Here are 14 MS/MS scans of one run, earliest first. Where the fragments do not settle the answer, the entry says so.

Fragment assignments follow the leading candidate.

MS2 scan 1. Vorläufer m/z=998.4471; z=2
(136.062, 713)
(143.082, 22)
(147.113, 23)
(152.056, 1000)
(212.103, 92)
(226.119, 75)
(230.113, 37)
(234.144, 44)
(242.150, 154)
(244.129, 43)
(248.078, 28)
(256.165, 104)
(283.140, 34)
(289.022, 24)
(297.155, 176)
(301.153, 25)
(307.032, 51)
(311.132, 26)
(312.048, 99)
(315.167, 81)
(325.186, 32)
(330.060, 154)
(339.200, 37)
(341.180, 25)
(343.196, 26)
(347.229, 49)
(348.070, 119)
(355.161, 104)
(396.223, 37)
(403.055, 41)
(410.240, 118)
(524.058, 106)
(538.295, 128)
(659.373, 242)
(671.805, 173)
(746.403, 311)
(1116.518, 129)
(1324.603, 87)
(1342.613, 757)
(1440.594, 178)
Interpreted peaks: 143.08 b2, 147.11 y1, 234.14 y2, 256.17 b3, 283.14 internal QTA-H2O, 301.15 internal QTA, 325.19 internal LQT-H2O, 343.20 internal LQT, 347.23 y3, 538.30 b6-H2O, 659.37 y6, 671.81 y13-H3PO4++, 746.40 y7, 1116.52 y11-H3PO4, 1342.61 y13-H3PO4, 1440.59 y13
Peptide matches:
#1 AALQTAPES[Phospho]ADDSPSQLSK - good
#2 AALQTAPESADDS[Phospho]PSQLSK - speculative
Elemental formula: C79H131N22O36P
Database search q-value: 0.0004

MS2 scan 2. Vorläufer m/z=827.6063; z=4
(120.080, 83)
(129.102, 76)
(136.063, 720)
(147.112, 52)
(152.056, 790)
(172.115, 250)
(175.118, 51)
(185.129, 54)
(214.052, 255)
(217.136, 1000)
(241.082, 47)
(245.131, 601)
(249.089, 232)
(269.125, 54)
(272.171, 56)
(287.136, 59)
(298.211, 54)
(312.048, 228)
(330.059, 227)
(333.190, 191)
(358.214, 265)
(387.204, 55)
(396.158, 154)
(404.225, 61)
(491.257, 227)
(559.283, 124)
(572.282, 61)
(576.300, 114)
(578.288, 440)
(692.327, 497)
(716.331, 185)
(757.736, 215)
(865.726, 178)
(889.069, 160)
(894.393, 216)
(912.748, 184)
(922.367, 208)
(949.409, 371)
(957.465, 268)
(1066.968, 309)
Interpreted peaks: 175.12 y1, 185.13 internal LA, 217.14 a2, 245.13 b2, 287.14 internal AAGS, 298.21 internal LLA, 333.19 y3, 358.21 b3, 387.20 y4-NH3, 404.23 y4, 491.26 y5, 578.29 y6, 692.33 y7
Peptide matches:
#1 MLLAAGSAASGNNHRDDDTAS[Phospho]VTS[Phospho]LNSSATGR - speculative
#2 MLLAAGSAASGNNHRDDDTASVT[Phospho]S[Phospho]LNSSATGR - speculative
#3 MLLAAGSAASGNNHRDDDTAS[Phospho]VT[Phospho]SLNSSATGR - speculative
#4 MLLAAGS[Phospho]AASGNNHRDDDTAS[Phospho]VTSLNSSATGR - speculative

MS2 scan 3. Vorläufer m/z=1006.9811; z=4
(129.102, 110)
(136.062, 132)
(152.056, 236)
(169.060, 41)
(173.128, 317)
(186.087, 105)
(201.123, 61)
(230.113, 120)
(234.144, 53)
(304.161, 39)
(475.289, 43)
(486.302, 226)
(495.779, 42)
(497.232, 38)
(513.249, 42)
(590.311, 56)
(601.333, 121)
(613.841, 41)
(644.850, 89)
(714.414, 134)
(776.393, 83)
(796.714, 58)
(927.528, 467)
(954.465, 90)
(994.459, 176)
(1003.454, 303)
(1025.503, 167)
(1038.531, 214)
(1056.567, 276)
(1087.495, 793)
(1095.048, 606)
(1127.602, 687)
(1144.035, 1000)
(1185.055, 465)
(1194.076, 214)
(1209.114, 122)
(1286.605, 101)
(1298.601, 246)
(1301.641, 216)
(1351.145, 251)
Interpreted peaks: 129.10 y1-H2O, 173.13 a2, 186.09 internal QG, 201.12 b2, 230.11 internal TQ, 486.30 y5-H3PO4, 497.23 b6-H2O, 513.25 y4, 601.33 y6-H3PO4, 613.84 y13-H3PO4++, 714.41 y7-H3PO4, 776.39 b16-H3PO4++, 796.71 b24+++, 927.53 y10-H3PO4, 954.47 b20-H3PO4++, 994.46 b20-H2O++, 1003.45 b20++, 1025.50 y10, 1056.57 y11-H3PO4, 1087.50 b22++, 1095.05 b23-H3PO4++, 1127.60 y12-H3PO4, 1144.04 b23++, 1298.60 b14-H3PO4, 1351.15 b27++
Peptide matches:
#1 SLDGAAAVDSADRS[Phospho]PRPTSAPAITQGQVAEGGVLDAS[Phospho]AKK - fair
#2 SLDGAAAVDS[Phospho]ADRSPRPTSAPAITQGQVAEGGVLDAS[Phospho]AKK - speculative
#3 SLDGAAAVDSADRSPRPT[Phospho]SAPAITQGQVAEGGVLDAS[Phospho]AKK - speculative

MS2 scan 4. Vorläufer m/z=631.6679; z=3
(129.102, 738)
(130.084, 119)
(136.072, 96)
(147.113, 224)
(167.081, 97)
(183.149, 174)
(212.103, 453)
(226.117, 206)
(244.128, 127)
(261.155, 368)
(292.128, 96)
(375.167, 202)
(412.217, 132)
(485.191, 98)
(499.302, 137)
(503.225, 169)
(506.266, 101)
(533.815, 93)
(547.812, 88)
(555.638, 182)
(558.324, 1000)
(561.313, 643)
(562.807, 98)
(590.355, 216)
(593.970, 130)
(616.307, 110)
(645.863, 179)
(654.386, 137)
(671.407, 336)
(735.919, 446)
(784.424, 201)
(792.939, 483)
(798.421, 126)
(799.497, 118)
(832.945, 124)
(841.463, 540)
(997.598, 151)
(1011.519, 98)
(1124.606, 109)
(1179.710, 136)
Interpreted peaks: 129.10 y1-H2O, 130.08 y1-NH3, 147.11 y1, 183.15 a2, 212.10 internal PN, 244.13 y2-NH3, 261.16 y2, 292.13 internal YQ, 375.17 internal PNY, 412.22 internal PSIN, 499.30 y9++, 503.23 internal PNYQ, 533.82 y10-H3PO4++, 558.32 y5, 562.81 b10-H3PO4++, 590.36 y11-H3PO4++, 593.97 y15+++, 616.31 b5, 654.39 y6-NH3, 671.41 y6, 735.92 y13-H3PO4++, 792.94 y14-H3PO4++, 799.50 y7, 841.46 y15-H3PO4++, 997.60 y9, 1124.61 b10-H3PO4, 1179.71 y11-H3PO4
Peptide matches:
#1 IPNYQLS[Phospho]PTKLPSINK - firm
Elemental formula: C83H138N21O27P
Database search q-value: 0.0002

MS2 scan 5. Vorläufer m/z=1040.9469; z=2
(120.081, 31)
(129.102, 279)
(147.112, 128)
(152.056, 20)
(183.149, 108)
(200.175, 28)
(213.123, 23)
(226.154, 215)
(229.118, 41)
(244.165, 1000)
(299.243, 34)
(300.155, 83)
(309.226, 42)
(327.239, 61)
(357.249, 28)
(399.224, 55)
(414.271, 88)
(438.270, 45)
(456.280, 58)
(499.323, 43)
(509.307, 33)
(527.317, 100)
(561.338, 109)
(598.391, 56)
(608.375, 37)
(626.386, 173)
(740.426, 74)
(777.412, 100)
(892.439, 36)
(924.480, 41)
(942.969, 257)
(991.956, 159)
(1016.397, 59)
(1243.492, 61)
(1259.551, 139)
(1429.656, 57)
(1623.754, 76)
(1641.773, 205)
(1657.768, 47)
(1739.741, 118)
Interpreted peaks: 120.08 imm(F), 129.10 y1-H2O, 147.11 y1, 200.18 a2, 226.15 y2-H2O, 229.12 internal VE, 244.17 y2, 299.24 a3, 300.16 internal VEA, 309.23 b3-H2O, 327.24 b3, 357.25 y3, 399.22 internal VVEA, 414.27 y4, 438.27 b4-H2O, 456.28 b4, 499.32 a5, 509.31 b5-H2O, 527.32 b5, 561.34 y5, 598.39 a6, 608.38 b6-H2O, 626.39 b6, 740.43 b7, 777.41 y7, 892.44 y8, 924.48 b9-H3PO4, 991.96 parent-H3PO4++, 1243.49 y11-H3PO4, 1739.74 b16-H3PO4
Peptide matches:
#1 KVVEAVNS[Phospho]DS[Phospho]DSEFGIPK - firm
Elemental formula: C83H135N21O37P2
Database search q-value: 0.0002

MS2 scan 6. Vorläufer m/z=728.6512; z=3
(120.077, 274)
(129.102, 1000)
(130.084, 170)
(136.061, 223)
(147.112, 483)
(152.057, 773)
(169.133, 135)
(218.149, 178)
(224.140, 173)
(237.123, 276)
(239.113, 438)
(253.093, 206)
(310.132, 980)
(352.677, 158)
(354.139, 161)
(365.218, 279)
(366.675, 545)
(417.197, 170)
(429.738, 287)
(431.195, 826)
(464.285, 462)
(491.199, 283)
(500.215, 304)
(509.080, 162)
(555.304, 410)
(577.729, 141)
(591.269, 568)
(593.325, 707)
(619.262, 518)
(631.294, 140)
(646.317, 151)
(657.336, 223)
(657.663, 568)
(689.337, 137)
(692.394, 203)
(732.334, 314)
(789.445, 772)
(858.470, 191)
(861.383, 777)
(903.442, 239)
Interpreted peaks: 129.10 y1-H2O, 130.08 y1-NH3, 147.11 y1, 218.15 y2, 239.11 b2, 253.09 internal HD, 310.13 b5++, 354.14 b3, 365.22 y3, 366.68 b6++, 429.74 y8-H3PO4++, 431.20 b7++, 464.29 y4, 491.20 b4, 593.33 y5, 619.26 b5, 692.39 y6, 732.33 b6, 789.45 y7, 858.47 y8-H3PO4, 861.38 b7
Peptide matches:
#1 THDHQLESS[Phospho]LS[Phospho]PVEVFAK - tentative
#2 THDHQLES[Phospho]SLS[Phospho]PVEVFAK - tentative

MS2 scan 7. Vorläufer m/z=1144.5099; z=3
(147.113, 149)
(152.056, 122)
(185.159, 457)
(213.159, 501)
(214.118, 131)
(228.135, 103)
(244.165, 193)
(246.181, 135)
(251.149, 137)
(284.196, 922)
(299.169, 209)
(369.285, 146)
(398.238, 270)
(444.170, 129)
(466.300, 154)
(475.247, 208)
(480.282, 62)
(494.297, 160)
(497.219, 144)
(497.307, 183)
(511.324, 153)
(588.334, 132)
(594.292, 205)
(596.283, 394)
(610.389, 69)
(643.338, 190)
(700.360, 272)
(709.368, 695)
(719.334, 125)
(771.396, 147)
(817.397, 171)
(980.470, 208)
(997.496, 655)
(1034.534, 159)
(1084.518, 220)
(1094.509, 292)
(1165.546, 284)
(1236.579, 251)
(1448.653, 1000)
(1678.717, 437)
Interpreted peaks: 147.11 y1, 244.17 y2, 251.15 b2, 497.22 b4, 596.28 b5, 643.34 y6, 700.36 y7, 709.37 b6, 771.40 y8, 980.47 y10-NH3, 997.50 y10, 1034.53 b9, 1084.52 y11
Peptide matches:
#1 HLDMVLPEVASSC[Carbamidomethyl]GPSTS[Phospho]PSNTSPEAGPSSQPK - speculative
#2 HLDMVLPEVAS[Phospho]SC[Carbamidomethyl]GPSTSPSNTSPEAGPSSQPK - speculative
#3 HLDMVLPEVASSC[Carbamidomethyl]GPSTSPS[Phospho]NTSPEAGPSSQPK - speculative
#4 HLDMVLPEVASS[Phospho]C[Carbamidomethyl]GPSTSPSNTSPEAGPSSQPK - speculative

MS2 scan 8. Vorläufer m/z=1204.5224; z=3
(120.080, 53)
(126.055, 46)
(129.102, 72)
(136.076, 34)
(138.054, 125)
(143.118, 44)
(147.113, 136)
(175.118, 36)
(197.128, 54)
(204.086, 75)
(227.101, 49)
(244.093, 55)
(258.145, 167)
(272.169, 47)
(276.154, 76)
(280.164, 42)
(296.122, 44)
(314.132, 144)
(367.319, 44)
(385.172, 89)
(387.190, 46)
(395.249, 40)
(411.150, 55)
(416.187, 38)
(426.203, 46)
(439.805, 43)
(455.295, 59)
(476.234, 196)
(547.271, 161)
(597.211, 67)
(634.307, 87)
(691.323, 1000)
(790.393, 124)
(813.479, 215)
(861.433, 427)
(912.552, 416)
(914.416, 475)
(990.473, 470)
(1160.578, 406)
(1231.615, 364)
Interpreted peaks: 129.10 y1-H2O, 136.08 imm(Y), 147.11 y1, 227.10 internal EP, 258.15 y2-H2O, 276.15 y2, 387.19 y3-H2O, 455.30 b4, 476.23 y4, 547.27 y5, 634.31 y6, 691.32 y7, 790.39 y8, 813.48 b8, 861.43 y9, 912.55 b9, 914.42 y19-H3PO4++, 990.47 y10, 1160.58 y12, 1231.62 y13
Peptide matches:
#1 KNVLSSLAVYAEDS[Phospho]EPES[Phospho]DGEAGIEAVGSAAEEK - tentative
#2 KNVLSSLAVY[Phospho]AEDSEPES[Phospho]DGEAGIEAVGSAAEEK - speculative

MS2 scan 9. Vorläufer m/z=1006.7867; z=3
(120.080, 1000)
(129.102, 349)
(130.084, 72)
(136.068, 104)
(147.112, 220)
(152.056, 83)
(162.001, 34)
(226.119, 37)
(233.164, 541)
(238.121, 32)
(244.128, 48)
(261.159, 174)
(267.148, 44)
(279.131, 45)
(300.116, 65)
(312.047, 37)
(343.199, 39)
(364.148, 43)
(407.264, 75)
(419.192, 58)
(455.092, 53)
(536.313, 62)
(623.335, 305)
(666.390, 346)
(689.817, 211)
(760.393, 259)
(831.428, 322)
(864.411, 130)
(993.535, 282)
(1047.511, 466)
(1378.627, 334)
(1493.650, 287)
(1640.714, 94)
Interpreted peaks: 120.08 imm(F), 129.10 y1-H2O, 130.08 y1-NH3, 147.11 y1, 233.16 a2, 244.13 internal DK, 261.16 b2, 364.15 internal FSE, 407.26 y3, 536.31 y4, 623.34 y5, 689.82 y12-H3PO4++, 760.39 y6, 831.43 y7, 864.41 b8, 1047.51 y9, 1378.63 y12-H3PO4, 1493.65 y13-H3PO4, 1640.71 y14-H3PO4
Peptide matches:
#1 FISDKDASIVGFFDDS[Phospho]FSEAHSEFLK - fair
#2 FISDKDASIVGFFDDSFS[Phospho]EAHSEFLK - speculative

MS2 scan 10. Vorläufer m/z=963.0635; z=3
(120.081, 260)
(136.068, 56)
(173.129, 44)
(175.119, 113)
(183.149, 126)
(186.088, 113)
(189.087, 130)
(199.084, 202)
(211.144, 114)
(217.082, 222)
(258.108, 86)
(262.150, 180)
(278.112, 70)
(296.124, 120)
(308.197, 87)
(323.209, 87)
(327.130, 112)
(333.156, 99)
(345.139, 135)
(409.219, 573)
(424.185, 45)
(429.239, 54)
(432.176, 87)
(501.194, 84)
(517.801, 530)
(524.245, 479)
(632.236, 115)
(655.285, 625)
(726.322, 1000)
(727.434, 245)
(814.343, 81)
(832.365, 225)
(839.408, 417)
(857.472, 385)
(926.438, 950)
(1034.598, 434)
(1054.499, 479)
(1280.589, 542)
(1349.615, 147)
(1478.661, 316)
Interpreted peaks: 120.08 imm(F), 175.12 y1, 186.09 internal GQ, 189.09 a2, 217.08 b2, 258.11 internal EQ, 262.15 y2, 327.13 b3-H2O, 333.16 internal FGQ, 345.14 b3, 409.22 y3, 432.18 b4, 501.19 b5-H2O, 524.25 y4, 632.24 b6-H2O, 655.29 y5, 726.32 y6, 839.41 y7, 926.44 y8, 1054.50 y9, 1280.59 y11, 1349.62 y12-H3PO4, 1478.66 y13-H3PO4
Peptide matches:
#1 SEQSSMSIEFGQES[Phospho]PEQSLAMDFSR - firm
Elemental formula: C116H180N31O49PS2

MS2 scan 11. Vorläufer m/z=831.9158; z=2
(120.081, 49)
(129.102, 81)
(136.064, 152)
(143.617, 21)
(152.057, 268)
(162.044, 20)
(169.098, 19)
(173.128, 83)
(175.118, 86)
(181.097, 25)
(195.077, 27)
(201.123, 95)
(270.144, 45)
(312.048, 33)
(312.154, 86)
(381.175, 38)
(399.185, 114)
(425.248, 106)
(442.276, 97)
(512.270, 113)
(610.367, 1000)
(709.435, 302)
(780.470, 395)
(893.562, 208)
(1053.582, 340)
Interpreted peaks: 169.10 internal PA, 173.13 a2, 175.12 y1, 201.12 b2, 270.14 b3-H3PO4, 399.19 b4-H3PO4, 425.25 y4-NH3, 442.28 y4, 512.27 b5-H3PO4, 610.37 y6, 709.44 y7, 780.47 y8, 893.56 y9, 1053.58 y10
Peptide matches:
#1 SLS[Phospho]ELC[Carbamidomethyl]LAVPAPGIR - good
Elemental formula: C69H120N19O24PS
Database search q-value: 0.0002

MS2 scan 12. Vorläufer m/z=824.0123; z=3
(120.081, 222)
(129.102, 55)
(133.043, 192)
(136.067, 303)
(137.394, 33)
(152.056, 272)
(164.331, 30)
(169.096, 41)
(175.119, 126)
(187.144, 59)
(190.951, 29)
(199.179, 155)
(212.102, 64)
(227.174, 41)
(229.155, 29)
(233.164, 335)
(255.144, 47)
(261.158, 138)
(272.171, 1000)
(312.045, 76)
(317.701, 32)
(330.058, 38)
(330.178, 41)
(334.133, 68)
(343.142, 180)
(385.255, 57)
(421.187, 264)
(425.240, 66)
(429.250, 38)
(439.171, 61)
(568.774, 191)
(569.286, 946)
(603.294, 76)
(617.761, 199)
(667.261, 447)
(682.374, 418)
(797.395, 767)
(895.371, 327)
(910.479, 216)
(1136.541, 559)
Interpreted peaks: 120.08 imm(F), 133.04 imm(C(cam)), 175.12 y1, 233.16 a2, 255.14 y2-NH3, 261.16 b2, 272.17 y2, 334.13 y5++, 421.19 b3, 439.17 y3, 569.29 y5-H3PO4, 603.29 b5-H3PO4, 667.26 y5, 682.37 y6-H3PO4, 797.40 y7-H3PO4, 895.37 y7, 910.48 y8-H3PO4
Peptide matches:
#1 FIC[Carbamidomethyl]VT[Phospho]PTTC[Carbamidomethyl]SNTIDLPMS[Phospho]PR - fair
#2 FIC[Carbamidomethyl]VTPTTC[Carbamidomethyl]S[Phospho]NTIDLPMS[Phospho]PR - speculative
#3 FIC[Carbamidomethyl]VTPTT[Phospho]C[Carbamidomethyl]SNTIDLPMS[Phospho]PR - speculative
#4 FIC[Carbamidomethyl]VTPT[Phospho]TC[Carbamidomethyl]SNTIDLPMS[Phospho]PR - speculative

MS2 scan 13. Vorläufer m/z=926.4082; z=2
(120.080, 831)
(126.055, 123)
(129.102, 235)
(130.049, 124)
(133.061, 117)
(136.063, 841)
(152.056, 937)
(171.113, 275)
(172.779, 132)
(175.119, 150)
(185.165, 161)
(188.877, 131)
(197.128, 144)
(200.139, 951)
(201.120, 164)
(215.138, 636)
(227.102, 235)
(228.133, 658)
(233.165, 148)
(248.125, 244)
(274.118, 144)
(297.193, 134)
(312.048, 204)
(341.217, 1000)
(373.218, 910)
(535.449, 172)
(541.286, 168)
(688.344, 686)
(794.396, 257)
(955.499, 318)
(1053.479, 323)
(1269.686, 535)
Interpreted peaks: 120.08 imm(F), 171.11 internal AV, 175.12 y1, 200.14 a2, 228.13 b2, 341.22 b3, 373.22 y3, 688.34 y6-H3PO4, 955.50 y9-H3PO4, 1053.48 y9
Peptide matches:
#1 NLLFS[Phospho]GSPAVTMT[Phospho]PTR - tentative
#2 NLLFSGS[Phospho]PAVTMT[Phospho]PTR - speculative
#3 NLLFS[Phospho]GSPAVT[Phospho]MTPTR - speculative
#4 NLLFSGS[Phospho]PAVT[Phospho]MTPTR - speculative

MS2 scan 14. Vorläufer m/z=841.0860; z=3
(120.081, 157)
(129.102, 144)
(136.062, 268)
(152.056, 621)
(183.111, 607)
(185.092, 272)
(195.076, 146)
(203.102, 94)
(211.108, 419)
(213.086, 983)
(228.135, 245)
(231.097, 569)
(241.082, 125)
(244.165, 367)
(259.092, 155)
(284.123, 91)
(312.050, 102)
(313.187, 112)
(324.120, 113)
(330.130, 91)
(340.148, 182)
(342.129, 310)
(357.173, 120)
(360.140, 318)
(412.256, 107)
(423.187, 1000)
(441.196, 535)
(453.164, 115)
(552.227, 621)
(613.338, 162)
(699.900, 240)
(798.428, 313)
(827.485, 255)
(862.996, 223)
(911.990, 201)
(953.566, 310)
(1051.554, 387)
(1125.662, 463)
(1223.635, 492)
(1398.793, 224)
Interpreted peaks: 129.10 y1-H2O, 183.11 a2, 185.09 internal TT-H2O, 203.10 internal TT, 211.11 b2, 213.09 internal ET-H2O, 228.14 internal NL, 231.10 internal ET, 241.08 internal EE-H2O, 244.17 y2, 259.09 internal EE, 313.19 y3-H3PO4, 330.13 internal EEA, 340.15 b3, 342.13 internal ETE-H2O, 360.14 internal ETE, 412.26 y4-H3PO4, 423.19 b4-H2O, 441.20 b4, 552.23 b5-H2O, 699.90 y14-H3PO4++, 798.43 y15++, 827.49 y17-H3PO4++, 863.00 y18-H3PO4++, 911.99 y18++, 953.57 y9-H3PO4, 1051.55 y9, 1125.66 y11-H3PO4, 1223.64 y11, 1398.79 y14-H3PO4
Peptide matches:
#1 [Gln->pyro-Glu]-QVETEEAGVVTTATASVNLKVS[Phospho]PK - firm
Elemental formula: C105H178N27O42P

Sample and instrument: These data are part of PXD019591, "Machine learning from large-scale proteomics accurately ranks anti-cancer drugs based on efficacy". The sample under study is from Homo sapiens. Conditions of this sample: material: cancer cell line. Enzyme: trypsin. The mass spectrometer was Q Exactive Plus.